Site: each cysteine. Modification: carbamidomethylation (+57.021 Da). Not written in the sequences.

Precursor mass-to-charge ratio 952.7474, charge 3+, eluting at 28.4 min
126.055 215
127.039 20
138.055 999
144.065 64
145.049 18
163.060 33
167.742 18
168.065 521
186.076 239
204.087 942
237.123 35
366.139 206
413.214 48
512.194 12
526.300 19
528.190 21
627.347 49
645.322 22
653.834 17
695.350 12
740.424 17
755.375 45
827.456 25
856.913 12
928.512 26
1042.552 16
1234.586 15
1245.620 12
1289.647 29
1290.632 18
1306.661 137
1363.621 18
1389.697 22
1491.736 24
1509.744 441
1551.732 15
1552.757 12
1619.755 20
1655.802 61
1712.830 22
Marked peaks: 413.214 y3; 526.300 y4; 627.347 y5; 740.424 y6; 827.456 y7; 928.512 y8; 1042.552 y9; 237.123 a2; 138.055 ox HexNAc fragment; 144.065 ox HexNAc fragment; 168.065 ox HexNAc-2H2O; 186.076 ox HexNAc-H2O; 204.087 ox HexNAc; 366.139 ox HexHexNAc; 512.194 ox HexHexNAcFuc; 528.190 ox Hex2HexNAc; 653.834 Y0 2+; 755.375 Y1 2+; 856.913 Y2 2+; 1306.661 Y0; 1509.744 Y1; 1655.802 Y1+Fuc; 1712.830 Y2
Best hit: TYNTSITIHEK carrying about 1550 Da of N-glycan of unsettled composition
Assignment confidence: highly likely, 90%
Observed mass: 2855.220 Da

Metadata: The biological source of the sample is Mus musculus. Sample conditions: material: prostate; treatment: untreated; time: 8 weeks. The digesting enzyme was trypsin. Mass spectrometer: Q Exactive. Fragmentation method: HCD.